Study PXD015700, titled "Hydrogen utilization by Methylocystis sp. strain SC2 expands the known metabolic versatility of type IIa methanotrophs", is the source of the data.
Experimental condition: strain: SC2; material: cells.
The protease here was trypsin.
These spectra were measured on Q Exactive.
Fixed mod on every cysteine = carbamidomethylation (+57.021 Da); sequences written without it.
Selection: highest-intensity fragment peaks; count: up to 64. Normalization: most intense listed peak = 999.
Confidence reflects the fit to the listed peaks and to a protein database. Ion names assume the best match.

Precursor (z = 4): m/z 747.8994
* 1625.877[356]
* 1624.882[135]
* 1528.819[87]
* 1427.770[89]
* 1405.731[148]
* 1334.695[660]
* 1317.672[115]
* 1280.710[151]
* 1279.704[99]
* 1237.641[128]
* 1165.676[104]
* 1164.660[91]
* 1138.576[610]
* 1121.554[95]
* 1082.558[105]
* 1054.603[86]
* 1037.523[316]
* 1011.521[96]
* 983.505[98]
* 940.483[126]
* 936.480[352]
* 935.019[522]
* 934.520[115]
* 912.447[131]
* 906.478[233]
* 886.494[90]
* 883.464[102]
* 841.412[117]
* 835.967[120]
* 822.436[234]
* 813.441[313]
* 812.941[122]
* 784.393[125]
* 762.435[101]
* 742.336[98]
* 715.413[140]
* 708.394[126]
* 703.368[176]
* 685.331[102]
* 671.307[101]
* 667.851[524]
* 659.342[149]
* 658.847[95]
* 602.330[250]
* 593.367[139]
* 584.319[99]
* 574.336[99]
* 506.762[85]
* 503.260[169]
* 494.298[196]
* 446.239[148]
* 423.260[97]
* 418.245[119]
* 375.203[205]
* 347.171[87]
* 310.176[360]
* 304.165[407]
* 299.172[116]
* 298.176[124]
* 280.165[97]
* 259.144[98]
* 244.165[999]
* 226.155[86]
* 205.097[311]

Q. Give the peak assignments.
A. [(310.176, "y2 +YK"), (423.260, "y3 +I"), (494.298, "y4 +A"), (593.367, "y5 +V"), (708.394, "y6 +D"), (822.436, "y7 +N"), (936.480, "y8 +N"), (1037.523, "y9 +T"), (1138.576, "y10 +T"), (1237.641, "y11 +V"), (1334.695, "y12 +P"), (667.851, "y12 2+"), (1405.731, "y13 +A"), (703.368, "y13 2+"), (205.097, "b2 +GF"), (304.165, "b3 +V"), (375.203, "b4 +A"), (446.239, "b5 +A"), (503.260, "b6 +G"), (602.330, "b7 +V"), (715.413, "b8 +L"), (1121.554, "y10-NH3"), (1317.672, "y12-NH3"), (658.847, "y12-H2O 2+"), (659.342, "y12-NH3 2+"), (584.319, "b7-H2O"), (418.245, "a5"), (574.336, "a7"), (280.165, "internal PVT-H2O"), (298.176, "internal PVT"), (299.172, "internal VAAG")]

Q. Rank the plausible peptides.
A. {"GFVAAGVLGTQGNNVVVAPVTTNNDVAIYK": 0.99}

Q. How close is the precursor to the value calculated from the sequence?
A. The calculated value is m/z 747.9002, and the resulting error is -1.0 ppm.

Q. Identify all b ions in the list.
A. b2, b3, b4, b5, b6, b7 and b8.